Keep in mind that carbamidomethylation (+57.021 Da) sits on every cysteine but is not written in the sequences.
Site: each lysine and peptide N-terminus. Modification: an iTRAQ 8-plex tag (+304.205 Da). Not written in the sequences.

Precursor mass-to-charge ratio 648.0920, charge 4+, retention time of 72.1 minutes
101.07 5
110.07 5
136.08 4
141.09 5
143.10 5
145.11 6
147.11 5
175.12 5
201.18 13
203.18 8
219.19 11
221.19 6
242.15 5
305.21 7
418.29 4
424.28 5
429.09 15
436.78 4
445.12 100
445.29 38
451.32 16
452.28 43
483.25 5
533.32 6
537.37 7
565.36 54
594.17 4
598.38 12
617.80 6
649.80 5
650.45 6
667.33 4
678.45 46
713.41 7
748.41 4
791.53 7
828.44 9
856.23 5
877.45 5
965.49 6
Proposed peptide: FILIQASDVGEM(+15.99)HDDFK, very high
Elemental formula: C102[13C]14H181N27[15N]2O35S; Calculated mass: 2588.3406 Da; Cleavages seen: 10 of 16; Protein: Gasdermin A (Gsdma, D3ZA32); Residues: 243-259; Measured neutral mass: 2588.339 Da
Fragment assignments:
mz,ion
565.36,b2
678.45,b3
452.28,b1
451.32,y1
598.38,y2
828.44,y4
713.41,y3
305.21,intact tag
791.53,b4
537.37,a2
965.49,y5
650.45,a3
617.80,y8-CH4SO^2+
483.25,y5^2+
424.28,a1
110.07,immonium H
242.15,internal-IQ
101.07,immonium Q
649.80,y8^2+

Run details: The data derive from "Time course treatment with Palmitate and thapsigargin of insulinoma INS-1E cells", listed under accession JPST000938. The specimen is from Rattus rattus. Experimental condition: material: INS-1E insulinoma cells; strain: INS-1E. The protease used was trypsin. Instrument and fragmentation method: LTQ Orbitrap Velos, HCD.